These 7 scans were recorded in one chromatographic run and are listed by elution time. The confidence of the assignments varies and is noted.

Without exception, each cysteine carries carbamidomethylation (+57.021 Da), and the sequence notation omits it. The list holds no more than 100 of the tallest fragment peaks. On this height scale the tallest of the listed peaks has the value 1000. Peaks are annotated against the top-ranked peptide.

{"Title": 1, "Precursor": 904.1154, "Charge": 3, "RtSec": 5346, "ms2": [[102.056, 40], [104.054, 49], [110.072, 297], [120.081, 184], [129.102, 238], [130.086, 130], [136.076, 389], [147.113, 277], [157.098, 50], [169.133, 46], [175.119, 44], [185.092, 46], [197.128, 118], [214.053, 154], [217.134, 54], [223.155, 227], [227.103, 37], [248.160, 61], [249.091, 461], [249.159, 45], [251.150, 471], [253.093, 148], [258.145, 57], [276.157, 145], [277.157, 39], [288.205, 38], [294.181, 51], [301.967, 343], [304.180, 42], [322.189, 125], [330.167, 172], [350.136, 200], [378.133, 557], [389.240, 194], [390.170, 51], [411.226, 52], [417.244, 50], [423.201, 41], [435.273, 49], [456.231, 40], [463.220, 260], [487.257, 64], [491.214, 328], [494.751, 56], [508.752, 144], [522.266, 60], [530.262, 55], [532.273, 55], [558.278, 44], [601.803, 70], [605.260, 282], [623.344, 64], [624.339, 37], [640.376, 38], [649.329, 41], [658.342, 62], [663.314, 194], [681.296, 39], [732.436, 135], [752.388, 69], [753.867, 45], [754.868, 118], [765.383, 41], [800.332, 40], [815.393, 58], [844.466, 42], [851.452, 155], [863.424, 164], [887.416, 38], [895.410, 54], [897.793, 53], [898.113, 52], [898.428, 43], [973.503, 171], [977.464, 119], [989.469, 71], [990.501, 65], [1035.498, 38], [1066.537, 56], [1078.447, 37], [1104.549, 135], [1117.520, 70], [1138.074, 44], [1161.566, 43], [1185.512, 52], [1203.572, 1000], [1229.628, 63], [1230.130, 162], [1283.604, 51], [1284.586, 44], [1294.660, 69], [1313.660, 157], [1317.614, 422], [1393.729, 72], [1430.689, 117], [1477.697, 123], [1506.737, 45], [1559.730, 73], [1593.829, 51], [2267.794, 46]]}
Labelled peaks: 147.113 -> y1 | 129.102 -> y1-H2O | 389.240 -> y3 | 120.081 -> immonium F | 973.503 -> b9 | 276.157 -> y2 | 1104.549 -> b10 | 732.436 -> y6 | 130.086 -> y1-NH3 | 989.469 -> b18 2+ | 990.501 -> y8 | 623.344 -> b6-NH3 | 487.257 -> b9 2+ | 1229.628 -> y10-H2O | 258.145 -> y2-H2O | 897.793 -> parent-H2O 3+ | 898.113 -> parent-NH3 3+ | 104.054 -> immonium M | 1506.737 -> y13 | 753.867 -> y13 2+ | 844.466 -> b8 | 102.056 -> immonium E | 640.376 -> b6 | 1035.498 -> y18 2+ | 624.339 -> y10 2+
Proposed peptide: RLAAVEGFEMVSGDEKEEPFVLEK with an M+1 precursor
Assignment confidence: high, 90%
Share of listed intensity explained: 20%
Bonds covered: 11 of 23

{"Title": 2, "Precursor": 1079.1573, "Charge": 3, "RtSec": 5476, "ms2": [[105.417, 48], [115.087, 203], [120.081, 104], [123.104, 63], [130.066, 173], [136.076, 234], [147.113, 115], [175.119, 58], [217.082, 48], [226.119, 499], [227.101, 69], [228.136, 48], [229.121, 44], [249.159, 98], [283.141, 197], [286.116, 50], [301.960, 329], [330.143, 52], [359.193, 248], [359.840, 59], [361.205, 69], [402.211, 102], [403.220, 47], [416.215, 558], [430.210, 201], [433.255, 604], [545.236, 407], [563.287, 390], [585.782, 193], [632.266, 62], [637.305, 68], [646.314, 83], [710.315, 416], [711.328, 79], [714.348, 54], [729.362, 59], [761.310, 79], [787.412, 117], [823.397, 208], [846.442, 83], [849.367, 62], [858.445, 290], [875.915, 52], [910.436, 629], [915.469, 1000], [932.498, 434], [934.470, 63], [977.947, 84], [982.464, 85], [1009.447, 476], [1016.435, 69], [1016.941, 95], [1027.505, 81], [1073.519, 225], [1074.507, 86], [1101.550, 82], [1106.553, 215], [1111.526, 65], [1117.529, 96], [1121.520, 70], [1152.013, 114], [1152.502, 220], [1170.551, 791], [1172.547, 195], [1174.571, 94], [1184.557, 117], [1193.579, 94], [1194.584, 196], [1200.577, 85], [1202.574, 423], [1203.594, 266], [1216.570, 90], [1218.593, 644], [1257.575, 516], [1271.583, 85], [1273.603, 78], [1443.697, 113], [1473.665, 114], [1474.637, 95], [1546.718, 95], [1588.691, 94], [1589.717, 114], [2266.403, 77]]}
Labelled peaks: 915.469 -> b8 | 1170.551 -> y10 | 1218.593 -> b10 | 910.436 -> y8 | 433.255 -> b3 | 416.215 -> y4 | 1257.575 -> y11 | 226.119 -> internal PQ | 1009.447 -> y18 2+ | 710.315 -> y6 | 545.236 -> internal PQGFD | 563.287 -> y5 | 858.445 -> b7 | 359.193 -> y3 | 136.076 -> immonium Y | 1073.519 -> y9 | 1152.502 -> y20-NH3 2+ | 1106.553 -> y10-CH4SO | 823.397 -> y7 | 430.210 -> internal PQGF | 283.141 -> internal PQG | 585.782 -> y10 2+ | 787.412 -> b6 | 147.113 -> y1 | 1473.665 -> y13 | 1152.013 -> y20-H2O 2+ | 1443.697 -> b12 | 120.081 -> immonium F | 249.159 -> a2 | 1117.529 -> b9 | 1193.579 -> y11-CH4SO | 1588.691 -> y14 | 1200.577 -> b10-H2O | 846.442 -> y8-CH4SO | 632.266 -> internal PQGFDS | 217.082 -> internal SE
Proposed peptide: YLRPQEAGW(ox)TPQGFDSESPYSIM(ox)FGPDK
Assignment confidence: moderate, 70%

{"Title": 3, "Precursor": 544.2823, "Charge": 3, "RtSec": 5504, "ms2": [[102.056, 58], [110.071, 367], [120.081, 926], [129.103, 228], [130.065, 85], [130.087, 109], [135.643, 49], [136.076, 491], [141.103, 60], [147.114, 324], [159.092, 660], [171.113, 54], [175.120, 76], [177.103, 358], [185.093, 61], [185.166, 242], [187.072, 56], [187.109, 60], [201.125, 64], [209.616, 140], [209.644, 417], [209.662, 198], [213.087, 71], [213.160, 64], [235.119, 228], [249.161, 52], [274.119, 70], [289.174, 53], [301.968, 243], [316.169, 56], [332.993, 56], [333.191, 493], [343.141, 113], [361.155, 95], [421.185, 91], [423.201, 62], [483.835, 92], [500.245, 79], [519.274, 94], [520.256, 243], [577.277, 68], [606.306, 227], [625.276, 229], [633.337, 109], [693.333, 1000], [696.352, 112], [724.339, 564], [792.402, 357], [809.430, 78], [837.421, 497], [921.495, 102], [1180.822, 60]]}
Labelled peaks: 693.333 -> y5 | 120.081 -> immonium F | 159.092 -> immonium W | 724.339 -> b7 | 837.421 -> b8 | 333.191 -> y2 | 110.071 -> immonium H | 177.103 -> a2 | 792.402 -> y6 | 147.114 -> y1 | 185.166 -> internal VL-CO | 625.276 -> b6 | 235.119 -> internal PH | 129.103 -> y1-H2O | 606.306 -> y4 | 130.087 -> y1-NH3 | 633.337 -> internal PHGEVL | 519.274 -> y3 | 421.185 -> internal PHGE | 809.430 -> a8 | 274.119 -> internal SW | 213.160 -> internal VL | 187.109 -> internal VS | 102.056 -> immonium E | 187.072 -> internal GE | 316.169 -> y2-NH3
Proposed peptide: GFPHGEVLVSSWWK with an M+2 precursor
Assignment confidence: very high, 99%
Share of listed intensity explained: 70%
Bonds covered: 8 of 13

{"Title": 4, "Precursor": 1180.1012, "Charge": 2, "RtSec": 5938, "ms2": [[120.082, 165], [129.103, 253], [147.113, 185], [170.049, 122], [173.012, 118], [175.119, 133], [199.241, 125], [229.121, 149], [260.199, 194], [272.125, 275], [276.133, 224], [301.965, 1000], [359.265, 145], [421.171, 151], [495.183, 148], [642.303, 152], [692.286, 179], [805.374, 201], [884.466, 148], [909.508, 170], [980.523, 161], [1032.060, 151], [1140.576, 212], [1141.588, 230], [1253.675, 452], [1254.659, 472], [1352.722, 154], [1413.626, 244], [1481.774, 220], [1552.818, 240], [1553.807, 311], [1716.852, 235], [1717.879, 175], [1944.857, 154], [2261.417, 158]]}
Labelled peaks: 1253.675 -> y11 | 272.125 -> b3 | 129.103 -> a2 | 1552.818 -> y14 | 1141.588 -> y10 M+1 | 1481.774 -> y13 | 1140.576 -> y10 | 805.374 -> b8 | 260.199 -> y2 | 147.113 -> y1 | 909.508 -> y8 | 1352.722 -> y12 | 642.303 -> b7 | 421.171 -> internal DAAY | 359.265 -> y3
Proposed peptide: VGDIDAAYAEVLCAGDQHLVIK with an M+2 precursor
Assignment confidence: very high, 99%
Share of listed intensity explained: 41%
Bonds covered: 11 of 21

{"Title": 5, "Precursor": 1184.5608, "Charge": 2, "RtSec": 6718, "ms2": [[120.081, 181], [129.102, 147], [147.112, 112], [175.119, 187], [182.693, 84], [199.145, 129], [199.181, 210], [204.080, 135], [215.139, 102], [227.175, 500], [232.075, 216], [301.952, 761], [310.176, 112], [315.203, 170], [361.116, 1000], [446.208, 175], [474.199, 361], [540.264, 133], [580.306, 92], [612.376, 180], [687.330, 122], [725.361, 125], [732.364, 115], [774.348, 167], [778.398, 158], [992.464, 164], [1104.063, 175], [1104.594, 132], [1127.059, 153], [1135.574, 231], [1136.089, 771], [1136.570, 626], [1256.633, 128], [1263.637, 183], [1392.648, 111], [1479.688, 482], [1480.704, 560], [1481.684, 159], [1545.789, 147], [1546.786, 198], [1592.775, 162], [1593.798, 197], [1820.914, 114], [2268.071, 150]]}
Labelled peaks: 361.116 -> b3 | 1136.570 -> y9 M+1 | 1480.704 -> y13 M+1 | 1479.688 -> y13 | 474.199 -> b4 | 1135.574 -> y9 | 232.075 -> b2 | 1263.637 -> y11 | 120.081 -> immonium F | 446.208 -> a4 | 774.348 -> b7 | 1592.775 -> y14 | 129.102 -> y1-H2O | 204.080 -> a2 | 540.264 -> y4 | 687.330 -> y5 | 147.112 -> y1 | 310.176 -> y2 | 1392.648 -> y12
Proposed peptide: CAEIQTAISEGATSFLFTEYK with an M+2 precursor
Assignment confidence: high, 90%
Next best: CAEIQ(deam)TAISEGATSFLFTEYK with an M+1 precursor [very low, 10%]
Share of listed intensity explained: 50%
Bonds covered: 12 of 20

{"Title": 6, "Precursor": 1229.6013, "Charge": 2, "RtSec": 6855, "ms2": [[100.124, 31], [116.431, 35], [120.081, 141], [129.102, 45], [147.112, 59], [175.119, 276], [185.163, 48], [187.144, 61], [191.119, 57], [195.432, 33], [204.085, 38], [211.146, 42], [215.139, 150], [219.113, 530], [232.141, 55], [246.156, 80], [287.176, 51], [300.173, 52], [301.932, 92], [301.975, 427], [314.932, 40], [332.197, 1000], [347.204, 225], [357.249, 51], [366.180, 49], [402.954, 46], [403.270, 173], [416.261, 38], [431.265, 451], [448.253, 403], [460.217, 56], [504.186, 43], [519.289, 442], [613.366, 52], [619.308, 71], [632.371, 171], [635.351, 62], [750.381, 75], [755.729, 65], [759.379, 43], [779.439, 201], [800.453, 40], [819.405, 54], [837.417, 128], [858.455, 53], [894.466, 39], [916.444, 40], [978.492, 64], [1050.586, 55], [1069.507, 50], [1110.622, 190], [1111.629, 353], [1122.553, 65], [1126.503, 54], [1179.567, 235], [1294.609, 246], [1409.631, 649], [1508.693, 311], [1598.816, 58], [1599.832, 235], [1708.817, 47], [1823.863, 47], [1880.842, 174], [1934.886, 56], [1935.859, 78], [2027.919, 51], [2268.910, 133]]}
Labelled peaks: 332.197 -> b3 | 1409.631 -> y13 | 219.113 -> b2 | 431.265 -> b4 | 519.289 -> y5 | 448.253 -> y4 | 1508.693 -> y14 | 175.119 -> y1 | 1294.609 -> y12 | 1179.567 -> y11 | 347.204 -> y3 | 779.439 -> y7 | 1880.842 -> y18 | 403.270 -> a4 | 632.371 -> y6 | 120.081 -> immonium F | 837.417 -> b8 | 246.156 -> y2 | 750.381 -> b7 | 1122.553 -> y10 | 635.351 -> b6 | 191.119 -> a2 | 819.405 -> b8-H2O | 2027.919 -> y19 | 1708.817 -> y16 | 1823.863 -> y17 | 894.466 -> y8
Proposed peptide: AFLVFGDSLVDN(deam)GNNDFLATTAR
Assignment confidence: very high, 99%
Share of listed intensity explained: 66%
Bonds covered: 20 of 22

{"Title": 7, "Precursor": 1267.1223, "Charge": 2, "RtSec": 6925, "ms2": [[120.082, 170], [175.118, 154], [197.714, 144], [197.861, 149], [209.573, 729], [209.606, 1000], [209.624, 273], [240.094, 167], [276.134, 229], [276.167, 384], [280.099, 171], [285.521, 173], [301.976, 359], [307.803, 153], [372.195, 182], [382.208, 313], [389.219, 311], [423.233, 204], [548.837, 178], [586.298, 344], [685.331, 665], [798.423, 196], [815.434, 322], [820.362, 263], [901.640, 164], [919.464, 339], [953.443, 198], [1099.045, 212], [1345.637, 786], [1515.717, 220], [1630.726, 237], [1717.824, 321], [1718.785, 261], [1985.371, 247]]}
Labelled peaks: 1345.637 -> y11 | 685.331 -> b6-NH3 | 276.167 -> y2 | 586.298 -> y4 | 919.464 -> y7 | 815.434 -> b7 | 1717.824 -> y15 | 389.219 -> b3 | 276.134 -> b2 | 423.233 -> y3 | 798.423 -> b7-NH3 | 372.195 -> b3-NH3 | 120.082 -> immonium F | 175.118 -> y1
Proposed peptide: QFIQQGISN(deam)GLPDVDSVFYFTR with an M+1 precursor
Assignment confidence: high, 90%
Share of listed intensity explained: 45%
Bonds covered: 9 of 21

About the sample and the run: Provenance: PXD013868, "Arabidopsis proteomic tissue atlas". The sample originates from Arabidopsis thaliana. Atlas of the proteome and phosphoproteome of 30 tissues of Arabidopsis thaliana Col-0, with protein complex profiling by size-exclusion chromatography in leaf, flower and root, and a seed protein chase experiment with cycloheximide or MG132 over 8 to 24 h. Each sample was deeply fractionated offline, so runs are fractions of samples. Sample conditions: strain: Columbia-0; genotype: wild type. Digestion enzyme: trypsin. MS/MS on Q Exactive HF, fragmentation by HCD.